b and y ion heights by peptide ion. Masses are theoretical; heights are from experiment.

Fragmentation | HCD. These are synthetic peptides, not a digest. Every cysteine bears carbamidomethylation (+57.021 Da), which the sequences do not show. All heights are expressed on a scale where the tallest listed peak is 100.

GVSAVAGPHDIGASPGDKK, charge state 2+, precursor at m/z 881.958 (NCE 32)
544.309(100) "y5+"
1278.644(91) "y13+"
1349.681(88) "y14+"
275.208(84) "y2+"
675.344(77) "y14++"
315.166(74) "b4+"
1219.607(69) "b14+"
1221.622(65) "y12+"
803.913(56) "y17++"
759.400(51) "y8+"
1488.708(47) "b17+"
891.432(46) "b10+"
639.826(45) "y13++"
1004.516(39) "b11+"
1132.575(36) "b13+"
611.315(35) "y12++"
724.878(34) "y15++"
244.129(28) "b3+"
987.511(24) "y10+"
1061.537(24) "b12+"
631.341(23) "y6+"
760.397(22) "y16++"
776.405(22) "b9+"
872.484(19) "y9+"
702.378(16) "y7+"

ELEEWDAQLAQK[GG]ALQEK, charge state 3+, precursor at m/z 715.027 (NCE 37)
588.335(100) "y5+"
1029.569(99) "y8+"
517.298(63) "y4+"
830.473(58) "y6+"
243.134(56) "b2+"
1142.653(49) "y9+"
276.155(41) "y2+"
404.214(40) "y3+"
958.532(31) "y7+"
147.113(29) "y1+"
501.219(25) "b4+"
372.177(18) "b3+"
1270.711(10) "y10+"
1456.775(10) "y12+"
1341.749(9) "y11+"
515.288(8) "y8++"
671.378(5) "y11++"
802.325(5) "b6+"
479.769(4) "y7++"
571.830(4) "y9++"
687.298(4) "b5+"
415.740(3) "y6++"

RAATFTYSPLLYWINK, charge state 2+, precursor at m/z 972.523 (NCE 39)
261.156(100) "y2+"
1108.579(83) "b10+"
898.442(64) "b8+"
1221.663(57) "b11+"
1384.726(41) "b12+"
147.113(29) "y1+"
374.240(28) "y3+"
648.346(24) "b6+"
811.410(23) "b7+"
449.725(16) "b8++"
498.251(16) "b9++"
560.319(14) "y4+"
547.299(13) "b5+"
1544.815(7) "y12+"
1570.805(6) "b13+"
299.183(5) "b3+"
400.230(5) "b4+"
554.793(5) "b10++"
723.382(5) "y5+"
785.906(5) "b13++"
995.495(4) "b9+"

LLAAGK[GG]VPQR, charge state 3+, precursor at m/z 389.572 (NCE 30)
400.230(100) "y3+"
499.299(32) "y4+"
798.458(19) "y6+"
227.175(18) "b2+"
175.119(14) "y1+"
869.495(8) "y7+"
200.619(7) "y3++"
399.733(7) "y6++"
303.178(5) "y2+"
435.251(5) "y7++"
741.437(5) "y5+"
298.213(4) "b3+"
470.770(2) "y8++"
940.532(2) "y8+"
668.409(1) "b6+"

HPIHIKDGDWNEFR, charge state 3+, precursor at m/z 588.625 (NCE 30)
813.905(100) "y13++"
708.836(77) "y11++"
1038.427(65) "y8+"
751.352(53) "y5+"
235.119(46) "b2+"
322.187(43) "y2+"
923.401(39) "y7+"
348.203(37) "b3+"
565.273(33) "y4+"
1166.522(33) "y9+"
583.765(27) "y9++"
485.262(26) "b4+"
765.378(26) "y12++"
640.307(18) "y10++"
175.119(17) "y1+"
363.724(16) "b6++"
507.262(16) "b9++"
598.346(16) "b5+"
1279.607(16) "y10+"
421.238(12) "b7++"
451.230(12) "y3+"
866.379(8) "y6+"
721.844(7) "b12++"
243.135(6) "b4++"
600.301(4) "b10++"
226.119(3) "y3++"
376.180(3) "y5++"
449.748(3) "b8++"
1416.666(2) "y11+"
283.140(1) "y4++"
657.323(1) "b11++"

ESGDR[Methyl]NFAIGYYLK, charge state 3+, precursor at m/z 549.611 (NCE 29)
643.345(100) "y5+"
756.429(82) "y6+"
715.875(26) "y12++"
827.466(24) "y7+"
759.391(23) "y13++"
260.197(14) "y2+"
586.324(13) "y4+"
423.260(11) "y3+"
891.396(11) "b8+"
147.113(9) "y1+"
378.718(6) "y6++"
629.851(4) "y10++"
217.082(2) "b2+"
446.201(2) "b8++"
673.290(2) "b6+"
687.364(2) "y11++"
820.358(2) "b7+"
410.683(1) "b7++"

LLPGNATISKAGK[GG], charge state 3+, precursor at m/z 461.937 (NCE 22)
579.317(100) "y11++"
227.175(16) "b2+"
604.341(5) "y5+"
818.473(3) "y7+"
717.425(2) "y6+"
389.214(1) "y3+"
517.309(1) "y4+"
635.859(1) "y12++"

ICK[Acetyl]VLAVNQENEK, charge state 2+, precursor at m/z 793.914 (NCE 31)
1044.532(100) "y9+"
444.228(76) "b3+"
931.448(72) "y8+"
1143.600(52) "y10+"
761.342(42) "y6+"
860.411(42) "y7+"
543.296(30) "b4+"
1313.706(29) "y11+"
274.122(21) "b2+"
390.198(14) "y3+"
519.241(11) "y4+"
647.299(10) "y5+"
737.372(8) "y12++"
727.417(5) "b6+"
656.380(3) "b5+"
276.155(2) "y2+"

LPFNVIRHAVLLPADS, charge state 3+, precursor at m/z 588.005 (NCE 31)
630.882(100) "b11++"
574.340(73) "b10++"
687.424(47) "b12++"
524.806(29) "b9++"
221.077(20) "y2+"
106.050(19) "y1+"
389.167(15) "y4+"
489.288(6) "b8++"
771.469(6) "b14++"
828.983(6) "b15++"
211.144(5) "b2+"
735.951(4) "b13++"
1260.758(4) "b11+"
1373.842(4) "b12+"
571.324(3) "b5+"
1147.673(3) "b10+"
358.213(2) "b3+"
472.255(2) "b4+"
292.114(1) "y3+"

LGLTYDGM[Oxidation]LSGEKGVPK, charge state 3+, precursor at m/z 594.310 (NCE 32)
244.166(100) "y2+"
749.366(53) "y14++"
698.842(46) "y13++"
617.311(28) "y12++"
834.419(28) "y16++"
801.446(26) "y8+"
171.113(25) "b2+"
559.797(21) "y11++"
714.414(14) "y7+"
914.531(13) "y9+"
147.113(12) "y1+"
284.197(11) "b3+"
1118.587(8) "y11+"
400.255(7) "y4+"
1233.614(7) "y12+"
805.908(6) "y15++"
385.245(5) "b4+"
528.350(5) "y5+"
401.227(3) "y8++"
457.769(3) "y9++"
531.287(3) "y10++"
1061.566(3) "y10+"
343.234(2) "y3+"
1396.678(2) "y13+"
657.393(1) "y6+"
867.392(1) "b8+"

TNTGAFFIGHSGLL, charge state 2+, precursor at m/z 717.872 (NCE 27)
216.098(100) "b2+"
583.320(82) "y6+"
990.541(80) "y9+"
843.472(67) "y8+"
1118.599(56) "y11+"
1219.647(53) "y12+"
696.404(45) "y7+"
317.146(30) "b3+"
1061.578(23) "y10+"
445.204(20) "b5+"
526.298(17) "y5+"
132.102(12) "y1+"
652.325(10) "b13++"
1190.559(10) "b12+"
245.186(9) "y2+"
374.167(9) "b4+"
592.273(9) "b6+"
595.783(7) "b12++"
610.327(7) "y12++"
389.239(6) "y4+"
739.341(5) "b7+"
852.425(4) "b8+"
495.774(3) "y9++"
1046.505(3) "b10+"
1303.643(3) "b13+"
531.293(2) "y10++"
667.349(2) "y13++"
302.207(1) "y3+"